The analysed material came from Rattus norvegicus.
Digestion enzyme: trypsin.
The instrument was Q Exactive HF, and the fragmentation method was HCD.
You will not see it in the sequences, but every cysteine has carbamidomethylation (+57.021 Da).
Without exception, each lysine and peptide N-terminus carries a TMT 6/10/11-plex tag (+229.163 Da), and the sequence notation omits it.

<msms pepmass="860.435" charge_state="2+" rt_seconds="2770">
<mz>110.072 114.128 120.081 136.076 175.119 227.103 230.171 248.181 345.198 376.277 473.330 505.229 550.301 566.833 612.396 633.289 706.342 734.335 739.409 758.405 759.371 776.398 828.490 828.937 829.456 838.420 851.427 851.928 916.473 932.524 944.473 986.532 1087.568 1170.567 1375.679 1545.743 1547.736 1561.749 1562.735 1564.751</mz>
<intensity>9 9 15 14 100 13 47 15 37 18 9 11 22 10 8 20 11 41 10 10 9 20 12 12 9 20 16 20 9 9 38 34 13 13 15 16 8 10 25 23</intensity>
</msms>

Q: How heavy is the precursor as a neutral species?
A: 1718.855 Da, which is the difference m/z − 1.00728 multiplied by 2.

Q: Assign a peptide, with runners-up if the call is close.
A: DCQTPLPELFDR
Confidence: 0.99

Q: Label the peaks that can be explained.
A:
immonium F 120.081
y1 175.119
int. PE 227.103
tag ion 230.171
b1 345.198
b2 505.229
y4 550.301
b3 633.289
a4 706.342
b4 734.335
y6-NH3 759.371
y6 776.398
precursor-H2O++ 851.427
precursor-NH3++ 851.928
a6 916.473
b6 944.473
y8 986.532
b8 1170.567
y11 1375.679
b11 1545.743

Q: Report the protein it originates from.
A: Prolactin (Prl, P01237), residues 37 to 48.

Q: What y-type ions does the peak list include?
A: y1, y4, y6, y8 and y11.

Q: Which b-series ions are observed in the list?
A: b1, b2, b3, b4, b6, b8 and b11.